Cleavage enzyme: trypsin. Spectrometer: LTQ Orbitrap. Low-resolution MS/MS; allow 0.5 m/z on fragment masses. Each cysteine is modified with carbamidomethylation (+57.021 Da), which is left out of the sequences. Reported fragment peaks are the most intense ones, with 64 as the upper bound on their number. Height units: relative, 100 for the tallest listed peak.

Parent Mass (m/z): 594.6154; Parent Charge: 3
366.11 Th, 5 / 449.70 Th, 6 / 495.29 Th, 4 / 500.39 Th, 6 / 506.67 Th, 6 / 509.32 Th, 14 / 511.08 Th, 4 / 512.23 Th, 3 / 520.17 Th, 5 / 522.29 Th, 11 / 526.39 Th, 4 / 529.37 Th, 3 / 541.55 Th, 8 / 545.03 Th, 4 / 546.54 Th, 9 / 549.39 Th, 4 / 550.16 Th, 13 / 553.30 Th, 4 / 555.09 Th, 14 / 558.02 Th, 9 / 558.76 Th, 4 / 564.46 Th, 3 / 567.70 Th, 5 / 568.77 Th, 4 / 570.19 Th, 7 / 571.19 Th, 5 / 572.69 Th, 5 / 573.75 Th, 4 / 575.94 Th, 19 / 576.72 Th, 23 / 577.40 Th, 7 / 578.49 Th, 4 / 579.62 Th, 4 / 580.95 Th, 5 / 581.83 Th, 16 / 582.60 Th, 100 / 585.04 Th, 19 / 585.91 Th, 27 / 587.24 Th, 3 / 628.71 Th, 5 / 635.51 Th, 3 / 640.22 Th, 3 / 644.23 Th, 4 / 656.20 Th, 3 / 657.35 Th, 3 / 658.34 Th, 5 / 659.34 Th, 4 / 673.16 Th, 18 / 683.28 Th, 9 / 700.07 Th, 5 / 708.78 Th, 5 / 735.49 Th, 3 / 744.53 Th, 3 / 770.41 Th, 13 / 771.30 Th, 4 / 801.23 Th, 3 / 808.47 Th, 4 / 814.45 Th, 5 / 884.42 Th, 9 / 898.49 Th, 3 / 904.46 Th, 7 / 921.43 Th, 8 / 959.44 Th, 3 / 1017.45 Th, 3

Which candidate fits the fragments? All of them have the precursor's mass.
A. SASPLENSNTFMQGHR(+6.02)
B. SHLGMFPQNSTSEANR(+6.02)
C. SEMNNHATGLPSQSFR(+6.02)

(B)
Ion types: b and y; matched: 2 for A, 18 for B and 4 for C.

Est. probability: 99%
What each peak is: y3 at 366.11; y4 at 495.29; b5 at 526.39; b10++ at 550.16; y10++ at 555.09; y5 at 582.60; b6 at 673.16; y6 at 683.28; y7 or b7 at 770.41; y8 at 884.42; b8 at 898.49